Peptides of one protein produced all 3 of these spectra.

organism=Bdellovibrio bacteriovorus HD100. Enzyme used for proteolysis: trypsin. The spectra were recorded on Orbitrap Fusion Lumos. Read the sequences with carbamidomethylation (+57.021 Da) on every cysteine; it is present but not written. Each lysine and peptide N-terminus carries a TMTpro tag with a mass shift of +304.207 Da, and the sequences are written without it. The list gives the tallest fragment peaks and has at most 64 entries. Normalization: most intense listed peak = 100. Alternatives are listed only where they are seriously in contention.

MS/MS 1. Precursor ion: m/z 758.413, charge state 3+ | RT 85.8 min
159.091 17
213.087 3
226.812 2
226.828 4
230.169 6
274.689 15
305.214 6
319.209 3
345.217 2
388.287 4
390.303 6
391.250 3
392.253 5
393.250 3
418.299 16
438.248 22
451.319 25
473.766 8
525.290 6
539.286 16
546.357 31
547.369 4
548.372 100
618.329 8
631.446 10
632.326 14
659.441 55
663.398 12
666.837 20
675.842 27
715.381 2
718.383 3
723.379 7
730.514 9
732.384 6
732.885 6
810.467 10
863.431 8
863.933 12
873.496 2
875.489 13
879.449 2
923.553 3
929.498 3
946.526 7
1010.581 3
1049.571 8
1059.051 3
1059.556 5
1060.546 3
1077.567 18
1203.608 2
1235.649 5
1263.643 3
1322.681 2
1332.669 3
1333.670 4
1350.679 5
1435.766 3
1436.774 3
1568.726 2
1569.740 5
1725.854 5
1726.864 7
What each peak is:
451.319 → y1
548.372 → y2
274.689 → y2^2+
663.398 → y3
810.467 → y4
923.553 → y5
1010.581 → y6
345.217 → b3^2+
875.489 → b5
438.248 → b5^2+
946.526 → b6
473.766 → b6^2+
1077.567 → b7
539.286 → b7^2+
1263.643 → b8
632.326 → b8^2+
1350.679 → b9
675.842 → b9^2+
732.384 → b10^2+
1725.854 → b12
863.431 → b12^2+
929.498 → b6-NH3
1059.556 → b7-H2O
1060.546 → b7-NH3
1332.669 → b9-H2O
666.837 → b9-H2O^2+
723.379 → b10-H2O^2+
1049.571 → a7
1235.649 → a8
1322.681 → a9
213.087 → internal-DP
159.091 → Imm-W
305.214 → intact tag
732.885 → b10^2+ isotope
863.933 → b12^2+ isotope
1333.670 → b9-H2O isotope
1726.864 → b12 isotope
Peptide matches:
1. RVEADAMWSLFDPK - 99%

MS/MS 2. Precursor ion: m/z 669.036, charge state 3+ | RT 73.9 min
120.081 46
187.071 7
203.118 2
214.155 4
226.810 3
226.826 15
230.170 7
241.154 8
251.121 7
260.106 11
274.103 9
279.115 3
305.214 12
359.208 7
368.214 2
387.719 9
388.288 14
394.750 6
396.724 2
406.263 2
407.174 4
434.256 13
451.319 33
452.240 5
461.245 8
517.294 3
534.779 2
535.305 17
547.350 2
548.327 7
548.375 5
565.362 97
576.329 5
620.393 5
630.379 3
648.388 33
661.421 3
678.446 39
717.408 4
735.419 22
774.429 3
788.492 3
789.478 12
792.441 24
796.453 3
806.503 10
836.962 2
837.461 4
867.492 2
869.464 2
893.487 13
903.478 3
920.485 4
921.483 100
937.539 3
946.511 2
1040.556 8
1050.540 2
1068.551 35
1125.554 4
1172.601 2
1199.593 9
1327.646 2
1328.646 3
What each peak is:
451.319 → y1
565.362 → y2
678.446 → y3
806.503 → y4
937.539 → y5
434.256 → b1
535.305 → b2
648.388 → b3
735.419 → b4
792.441 → b5
921.483 → b6
1068.551 → b7
1199.593 → b8
1327.646 → b9
547.350 → y2-H2O
661.421 → y3-NH3
788.492 → y4-H2O
789.478 → y4-NH3
517.294 → b2-H2O
630.379 → b3-H2O
717.408 → b4-H2O
774.429 → b5-H2O
903.478 → b6-H2O
1050.540 → b7-H2O
406.263 → a1
620.393 → a3
893.487 → a6
1040.556 → a7
187.071 → internal-GE
251.121 → internal-FM-CO
260.106 → internal-MQ
274.103 → internal-SGE
279.115 → internal-FM
407.174 → internal-FMQ
120.081 → Imm-F
305.214 → intact tag
Peptide matches:
1. ETLSGEFMQINK - 99%

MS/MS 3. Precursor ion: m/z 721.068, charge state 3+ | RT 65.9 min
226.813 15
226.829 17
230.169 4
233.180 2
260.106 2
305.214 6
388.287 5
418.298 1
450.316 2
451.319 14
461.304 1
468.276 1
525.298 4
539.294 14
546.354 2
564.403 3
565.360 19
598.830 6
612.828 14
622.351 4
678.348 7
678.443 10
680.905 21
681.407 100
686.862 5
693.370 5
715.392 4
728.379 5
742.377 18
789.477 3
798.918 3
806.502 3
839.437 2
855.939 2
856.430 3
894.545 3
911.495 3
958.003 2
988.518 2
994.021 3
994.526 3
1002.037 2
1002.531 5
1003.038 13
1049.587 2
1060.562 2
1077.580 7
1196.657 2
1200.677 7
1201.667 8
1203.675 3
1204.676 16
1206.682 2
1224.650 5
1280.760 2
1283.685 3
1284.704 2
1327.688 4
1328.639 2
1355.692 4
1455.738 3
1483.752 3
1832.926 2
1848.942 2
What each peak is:
451.319 → y1
565.360 → y2
678.443 → y3
806.502 → y4
1077.580 → b7
539.294 → b7^2+
1224.650 → b8
612.828 → b8^2+
1355.692 → b9
678.348 → b9^2+
1483.752 → b10
742.377 → b10^2+
798.918 → b11^2+
855.939 → b12^2+
789.477 → y4-NH3
1060.562 → b7-NH3
1049.587 → a7
1196.657 → a8
1327.688 → a9
715.392 → precursor-NH3^3+
305.214 → intact tag
Peptide matches:
1. RETLSGEFMQINK - 99%

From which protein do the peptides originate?
Ribonucleoside-diphosphate reductase (nrdA, Q6MLM3).

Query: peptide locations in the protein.
RVEADAMWSLFDPK (342-355), RETLSGEFMQINK (629-641), ETLSGEFMQINK (630-641).

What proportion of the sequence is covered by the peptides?
3% of the sequence (27 out of 801 residues).